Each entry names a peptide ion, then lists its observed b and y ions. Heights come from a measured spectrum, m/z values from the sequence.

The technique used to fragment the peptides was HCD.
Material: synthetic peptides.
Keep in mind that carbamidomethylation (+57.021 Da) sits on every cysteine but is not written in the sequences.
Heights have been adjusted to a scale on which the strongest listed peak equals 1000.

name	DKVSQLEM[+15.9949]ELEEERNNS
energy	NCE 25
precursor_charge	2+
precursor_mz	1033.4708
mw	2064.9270
      M/Z   rel_int     label
  990.449       500       y8+
  980.949      1000     b16++
  975.957      1000     y16++
  877.365      1000       y7+
  748.322      1000       y6+
  671.372       500       b6+
  619.279      1000       y5+
  490.237       500       y4+
  343.198      1000       b3+
  244.129       500       b2+

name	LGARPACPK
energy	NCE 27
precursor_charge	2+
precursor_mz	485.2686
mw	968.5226
      M/Z   rel_int     label
  856.446       100       y8+
  726.372      1000       b7+
  572.286       200       y5+
  566.341        80       b6+
  428.727       160      y8++
  404.196       120       y3+
  398.251       130       b4+
  363.689       180      b7++
  244.166       790       y2+
  147.113       100       y1+

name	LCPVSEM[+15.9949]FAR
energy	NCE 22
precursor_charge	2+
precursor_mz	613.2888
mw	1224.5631
      M/Z   rel_int     label
  952.456      1000       y8+
  855.403        20       y7+
  756.334        80       y6+
  669.302        10       y5+
  556.747       110      y9++
  476.731       720      y8++
  470.243        20       b4+
  274.122       560       b2+

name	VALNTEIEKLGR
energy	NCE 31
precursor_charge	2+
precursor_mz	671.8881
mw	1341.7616
      M/Z   rel_int     label
 1243.700        42      y11+
 1172.663       250      y10+
 1168.657        42      b11+
 1059.579       667       y9+
  945.536       667       y8+
  844.489       458       y7+
  715.446       542       y6+
  628.330        83       b6+
  622.354       625     y11++
  602.362       333       y5+
  586.835      1000     y10++
  530.293       500      y9++
  499.287        42       b5+
  473.319       167       y4+
  473.272        83      y8++
  422.748        42      y7++
  398.240        42       b4+
  345.224       208       y3+
  284.197       250       b3+
  232.140       208       y2+
  175.119       208       y1+
  171.113       583       b2+

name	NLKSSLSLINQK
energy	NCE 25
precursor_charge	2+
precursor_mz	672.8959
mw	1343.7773
      M/Z   rel_int     label
 1117.658       333      y10+
  989.563      1000       y9+
  956.578       167       b9+
  902.531       333       y8+
  843.493        83       b8+
  815.499        83       y7+
  702.414       250       y6+
  643.377        83       b6+
  615.874       167     y11++
  615.382        83       y5+
  559.332       917     y10++
  502.298        83       y4+
  443.261       167       b4+
  389.214       333       y3+
  356.229        83       b3+
  228.134       333       b2+